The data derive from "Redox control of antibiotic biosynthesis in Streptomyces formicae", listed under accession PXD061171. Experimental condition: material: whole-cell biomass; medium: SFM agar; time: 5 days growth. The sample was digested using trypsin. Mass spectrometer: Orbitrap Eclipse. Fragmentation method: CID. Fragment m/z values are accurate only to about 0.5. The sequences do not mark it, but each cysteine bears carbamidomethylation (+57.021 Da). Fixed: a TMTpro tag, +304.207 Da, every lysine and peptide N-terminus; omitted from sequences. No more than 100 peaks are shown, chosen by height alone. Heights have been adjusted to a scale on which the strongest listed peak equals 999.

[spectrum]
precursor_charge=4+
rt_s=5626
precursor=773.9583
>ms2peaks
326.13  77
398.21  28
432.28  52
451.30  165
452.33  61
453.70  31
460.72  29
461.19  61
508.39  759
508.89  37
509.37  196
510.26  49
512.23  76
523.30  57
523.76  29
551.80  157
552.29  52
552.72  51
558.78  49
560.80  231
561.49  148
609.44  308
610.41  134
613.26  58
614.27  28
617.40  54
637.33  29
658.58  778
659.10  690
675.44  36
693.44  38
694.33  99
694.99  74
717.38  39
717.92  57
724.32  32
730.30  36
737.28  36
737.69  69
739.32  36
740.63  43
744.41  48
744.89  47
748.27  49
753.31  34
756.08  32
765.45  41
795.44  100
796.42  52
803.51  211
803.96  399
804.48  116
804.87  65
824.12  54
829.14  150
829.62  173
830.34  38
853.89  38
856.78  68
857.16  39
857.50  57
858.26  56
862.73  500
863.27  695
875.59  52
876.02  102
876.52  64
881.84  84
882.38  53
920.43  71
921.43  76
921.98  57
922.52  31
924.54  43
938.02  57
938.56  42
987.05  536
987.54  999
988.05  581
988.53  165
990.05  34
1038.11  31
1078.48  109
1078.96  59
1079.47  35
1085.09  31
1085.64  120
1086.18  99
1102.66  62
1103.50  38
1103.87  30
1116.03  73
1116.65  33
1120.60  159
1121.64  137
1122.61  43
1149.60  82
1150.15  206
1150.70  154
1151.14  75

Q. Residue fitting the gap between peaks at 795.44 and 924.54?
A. That is a gap of 129.10, so it matches glutamate (E) (residue mass 129.04).

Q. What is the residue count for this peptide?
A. The peptide is 21 residues long.

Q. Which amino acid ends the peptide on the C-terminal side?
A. The residue is lysine (K).

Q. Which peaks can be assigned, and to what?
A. y1+ 451.30, y2+ 508.39, y3+ 609.44, y4+ 795.44, y5+ 924.54, y7+ 1120.60, y7++ 560.80, b8++ 694.33, b10++ 803.96, b14++ 987.05, b16++ 1085.64, b17++ 1150.15, y1+ isotope 452.33, y3+ isotope 610.41, y4+ isotope 796.42, y7+ isotope 1121.64

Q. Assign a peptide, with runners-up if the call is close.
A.
1) NGKPVLGLFAPGNVPVEWTGK - high